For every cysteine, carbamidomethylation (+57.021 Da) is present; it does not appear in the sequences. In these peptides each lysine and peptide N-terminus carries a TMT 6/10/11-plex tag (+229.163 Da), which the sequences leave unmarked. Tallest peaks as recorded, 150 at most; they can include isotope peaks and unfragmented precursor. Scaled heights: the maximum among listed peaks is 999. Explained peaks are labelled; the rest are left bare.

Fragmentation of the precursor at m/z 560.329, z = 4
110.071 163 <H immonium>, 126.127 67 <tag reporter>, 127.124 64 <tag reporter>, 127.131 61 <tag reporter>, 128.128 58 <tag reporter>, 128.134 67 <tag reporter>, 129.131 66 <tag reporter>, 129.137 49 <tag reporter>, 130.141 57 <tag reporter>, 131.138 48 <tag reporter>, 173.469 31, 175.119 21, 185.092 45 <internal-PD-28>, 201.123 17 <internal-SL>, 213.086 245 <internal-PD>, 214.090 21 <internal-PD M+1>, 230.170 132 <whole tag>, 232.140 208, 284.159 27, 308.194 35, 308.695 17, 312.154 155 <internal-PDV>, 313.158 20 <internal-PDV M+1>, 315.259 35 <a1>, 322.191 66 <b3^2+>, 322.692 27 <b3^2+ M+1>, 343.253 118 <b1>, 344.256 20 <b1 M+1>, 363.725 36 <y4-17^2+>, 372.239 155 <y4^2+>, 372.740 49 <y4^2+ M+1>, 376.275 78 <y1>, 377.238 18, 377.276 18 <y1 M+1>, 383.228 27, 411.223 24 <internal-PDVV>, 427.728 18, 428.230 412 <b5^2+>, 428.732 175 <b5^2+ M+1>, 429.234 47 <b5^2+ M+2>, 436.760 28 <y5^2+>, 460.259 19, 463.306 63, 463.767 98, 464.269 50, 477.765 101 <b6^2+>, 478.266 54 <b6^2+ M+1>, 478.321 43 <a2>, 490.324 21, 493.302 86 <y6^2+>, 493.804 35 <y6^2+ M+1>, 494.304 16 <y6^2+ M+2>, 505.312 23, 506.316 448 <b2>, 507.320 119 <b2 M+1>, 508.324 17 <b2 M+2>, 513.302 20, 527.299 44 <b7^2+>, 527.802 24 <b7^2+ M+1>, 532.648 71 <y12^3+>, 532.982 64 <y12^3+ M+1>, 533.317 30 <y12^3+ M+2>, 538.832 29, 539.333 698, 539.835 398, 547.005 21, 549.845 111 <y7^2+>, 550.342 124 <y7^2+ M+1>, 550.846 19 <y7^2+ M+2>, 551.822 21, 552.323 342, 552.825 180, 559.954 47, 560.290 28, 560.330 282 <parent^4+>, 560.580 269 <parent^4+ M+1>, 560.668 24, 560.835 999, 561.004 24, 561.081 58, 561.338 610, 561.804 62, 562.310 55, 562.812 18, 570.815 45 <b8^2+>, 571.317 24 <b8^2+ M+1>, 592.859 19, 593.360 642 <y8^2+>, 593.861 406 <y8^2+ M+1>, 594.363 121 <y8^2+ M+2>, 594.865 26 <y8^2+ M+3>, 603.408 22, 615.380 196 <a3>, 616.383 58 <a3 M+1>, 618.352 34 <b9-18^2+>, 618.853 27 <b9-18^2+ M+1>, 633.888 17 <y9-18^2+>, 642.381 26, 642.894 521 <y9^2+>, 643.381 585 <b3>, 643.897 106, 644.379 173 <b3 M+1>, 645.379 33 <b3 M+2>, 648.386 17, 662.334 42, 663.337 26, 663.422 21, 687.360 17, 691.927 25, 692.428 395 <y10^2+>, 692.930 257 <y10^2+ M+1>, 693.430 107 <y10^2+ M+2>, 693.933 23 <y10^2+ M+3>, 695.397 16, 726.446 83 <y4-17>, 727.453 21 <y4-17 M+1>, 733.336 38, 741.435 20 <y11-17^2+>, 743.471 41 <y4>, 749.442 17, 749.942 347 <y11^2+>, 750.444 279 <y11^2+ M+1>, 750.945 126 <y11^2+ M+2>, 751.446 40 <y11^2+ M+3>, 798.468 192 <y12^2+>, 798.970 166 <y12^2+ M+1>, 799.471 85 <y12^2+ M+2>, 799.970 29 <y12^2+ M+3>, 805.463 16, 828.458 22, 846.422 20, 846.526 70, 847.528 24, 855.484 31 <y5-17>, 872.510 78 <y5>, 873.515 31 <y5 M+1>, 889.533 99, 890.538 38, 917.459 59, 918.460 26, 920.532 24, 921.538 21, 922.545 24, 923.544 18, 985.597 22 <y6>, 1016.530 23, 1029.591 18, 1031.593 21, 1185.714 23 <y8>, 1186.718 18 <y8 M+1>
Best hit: LYHPDVVSLIEPNRK
Confidence in the match: confident, 99%
Mods: only the fixed ones; Monoisotopic mass: 2237.2938 Da; Cleavages seen: 12 of 14; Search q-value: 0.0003; Protein: 5-methyltetrahydropteroyltriglutamate-homocysteine S-methyltransferase-like protein (CTHT_0007760, G0RYS8); Position in protein: 94-108; Species: Chaetomium thermophilum; Measured neutral mass: 2237.287 Da

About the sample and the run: Sample source (organism): Thermochaetoides thermophila. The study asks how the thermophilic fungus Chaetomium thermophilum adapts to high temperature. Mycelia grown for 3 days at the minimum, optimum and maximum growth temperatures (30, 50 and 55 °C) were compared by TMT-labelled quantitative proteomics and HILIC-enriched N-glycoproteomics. Digest: trypsin. For these measurements the instrument was Q Exactive Plus and fragmentation was done by HCD.